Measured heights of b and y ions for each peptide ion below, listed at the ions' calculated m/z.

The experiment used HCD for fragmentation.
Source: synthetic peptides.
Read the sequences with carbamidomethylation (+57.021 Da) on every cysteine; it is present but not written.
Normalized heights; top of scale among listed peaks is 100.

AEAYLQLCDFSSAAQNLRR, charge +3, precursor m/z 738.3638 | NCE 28
175.119   2 "y1" / 201.087   39 "b2" / 272.124   38 "b3"
435.187   12 "b4" / 458.260   1 "y8²⁺" / 501.776   2 "y9²⁺"
548.271   6 "b5" / 575.310   14 "y10²⁺" / 632.823   7 "y11²⁺"
676.330   3 "b6" / 712.839   43 "y12²⁺" / 769.381   71 "y13²⁺"
789.414   2 "b7" / 833.410   100 "y14²⁺" / 889.952   95 "y15²⁺"
949.445   2 "b8" / 971.484   41 "y16²⁺" / 1007.002   47 "y17²⁺"
1071.523   1 "y18²⁺" / 1149.612   1 "y10"

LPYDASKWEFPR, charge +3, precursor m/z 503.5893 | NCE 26
175.119   2 "y1" / 211.144   10 "b2" / 272.172   5 "y2"
367.685   5 "y5²⁺" / 374.207   1 "b3" / 419.240   13 "y3"
431.732   1 "y6²⁺" / 475.248   3 "y7²⁺" / 489.234   4 "b4"
510.767   13 "y8²⁺" / 548.283   20 "y4" / 560.271   2 "b5"
568.280   39 "y9²⁺" / 647.304   1 "b6" / 649.812   85 "y10²⁺"
698.338   100 "y11²⁺" / 734.362   19 "y5" / 775.398   4 "b7"
862.457   3 "y6" / 949.489   4 "y7" / 1020.526   3 "y8"
1135.553   2 "y9" / 1298.616   1 "y10"

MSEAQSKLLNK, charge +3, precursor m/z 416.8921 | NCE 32
131.081   1 "y2²⁺" / 147.113   77 "y1" / 219.080   25 "b2"
244.166   5 "y4²⁺" / 261.156   96 "y2" / 348.122   4 "b3"
351.729   5 "y6²⁺" / 374.240   52 "y3" / 415.758   13 "y7²⁺"
419.159   3 "b4" / 451.277   99 "y8²⁺" / 487.324   55 "y4"
515.798   26 "y9²⁺" / 559.314   92 "y10²⁺" / 615.419   30 "y5"
702.451   100 "y6" / 830.509   29 "y7" / 875.429   2 "b8"
901.547   64 "y8" / 1030.589   1 "y9"

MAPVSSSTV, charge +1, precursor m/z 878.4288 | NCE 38
118.086   5 "y1" / 203.085   65 "b2" / 219.134   38 "y2"
300.138   100 "b3" / 306.166   10 "y3" / 399.206   12 "b4"
480.230   6 "y5" / 486.238   4 "b5" / 573.270   2 "b6"
579.298   1 "y6" / 676.351   14 "y7" / 747.388   1 "y8"

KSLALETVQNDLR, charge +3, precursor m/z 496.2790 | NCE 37
175.119   25 "y1" / 216.134   2 "b2" / 257.173   1 "b5²⁺"
288.203   100 "y2" / 321.695   1 "b6²⁺" / 323.169   1 "y5²⁺"
329.218   4 "b3" / 372.219   1 "b7²⁺" / 372.704   1 "y6²⁺"
400.255   17 "b4" / 403.230   11 "y3" / 423.227   1 "y7²⁺"
513.340   23 "b5" / 517.273   33 "y4" / 642.382   17 "b6"
645.331   74 "y5" / 743.430   15 "b7" / 744.400   14 "y6"
842.498   2 "b8" / 845.448   7 "y7" / 974.490   1 "y8"

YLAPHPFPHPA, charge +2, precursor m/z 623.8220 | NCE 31
187.108   100 "y2" / 277.155   49 "b2" / 324.167   8 "y3"
348.192   14 "b3" / 401.703   23 "y7²⁺" / 413.716   10 "b7²⁺"
421.219   33 "y4" / 450.230   37 "y8²⁺" / 485.748   18 "y9²⁺"
579.298   9 "b10²⁺" / 582.303   12 "b5" / 665.341   62 "y6"
802.399   17 "y7" / 826.425   13 "b7" / 899.452   42 "y8"
970.489   16 "y9" / 1060.536   42 "b9"

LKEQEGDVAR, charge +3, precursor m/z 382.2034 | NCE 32
173.116   3 "y3²⁺" / 175.119   77 "y1" / 242.186   16 "b2"
246.156   95 "y2" / 345.224   100 "y3" / 371.229   7 "b3"
460.251   45 "y4" / 516.259   18 "y9²⁺" / 517.273   66 "y5"
646.315   17 "y6" / 685.352   3 "b6" / 774.374   12 "y7"
903.417   17 "y8"

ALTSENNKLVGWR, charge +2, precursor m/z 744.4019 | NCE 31
175.119   21 "y1" / 185.128   43 "b2" / 286.176   16 "b3"
361.198   7 "y2" / 373.208   2 "b4" / 418.220   63 "y3"
436.759   1 "y7²⁺" / 493.780   6 "y8²⁺" / 502.251   2 "b5"
517.288   41 "y4" / 558.301   8 "y9²⁺" / 601.817   40 "y10²⁺"
616.294   2 "b6" / 630.372   42 "y5" / 652.341   100 "y11²⁺"
708.883   20 "y12²⁺" / 730.337   3 "b7" / 758.467   18 "y6"
858.432   4 "b8" / 872.510   19 "y7" / 971.516   11 "b9"
986.553   37 "y8" / 1070.584   11 "b10" / 1115.596   19 "y9"
1127.605   2 "b11" / 1202.628   34 "y10" / 1303.675   32 "y11"
1313.685   2 "b12"

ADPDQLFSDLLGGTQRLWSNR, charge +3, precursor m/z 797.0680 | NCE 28
187.071   6 "b2" / 284.124   4 "b3" / 527.210   8 "b5"
587.807   11 "y10²⁺" / 640.294   17 "b6" / 644.349   9 "y11²⁺"
700.891   5 "y12²⁺" / 758.405   8 "y13²⁺" / 801.921   60 "y14²⁺"
875.455   100 "y15²⁺" / 931.997   40 "y16²⁺" / 996.026   29 "y17²⁺"
1053.540   23 "y18²⁺" / 1102.066   22 "y19²⁺"

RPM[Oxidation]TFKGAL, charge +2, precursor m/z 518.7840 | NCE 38
132.102   100 "y1" / 203.139   38 "y2" / 254.161   16 "b2"
260.160   7 "y3" / 388.255   11 "y4" / 401.197   19 "b3"
417.718   43 "b7²⁺" / 453.237   44 "b8²⁺" / 502.244   41 "b4"
535.324   9 "y5" / 649.313   90 "b5" / 777.408   38 "b6"
834.429   23 "b7" / 905.466   9 "b8"

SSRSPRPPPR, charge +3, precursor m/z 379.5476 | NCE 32
175.071   8 "b2" / 175.119   51 "y1" / 233.642   20 "y4²⁺"
272.172   19 "y2" / 331.172   13 "b3" / 336.183   49 "b6²⁺"
360.219   8 "y6²⁺" / 369.224   39 "y3" / 384.709   30 "b7²⁺"
403.735   18 "y7²⁺" / 418.204   13 "b4" / 466.277   100 "y4"
481.762   10 "b9²⁺"

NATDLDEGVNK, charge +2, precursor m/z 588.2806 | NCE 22
186.087   67 "b2" / 261.156   12 "y2" / 287.135   22 "b3"
402.162   12 "b4" / 417.246   8 "y4" / 495.741   14 "y9²⁺"
515.246   13 "b5" / 531.259   17 "y10²⁺" / 546.288   12 "y5"
661.315   35 "y6" / 774.399   27 "y7" / 889.426   48 "y8"
915.405   13 "b9" / 990.474   100 "y9"

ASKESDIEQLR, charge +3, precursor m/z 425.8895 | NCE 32
159.076   6 "b2" / 175.119   100 "y1" / 288.203   26 "y2"
416.262   56 "y3" / 545.304   84 "y4" / 618.273   51 "b6"
658.388   13 "y5" / 731.357   8 "b7" / 860.447   9 "y7"
989.490   12 "y8"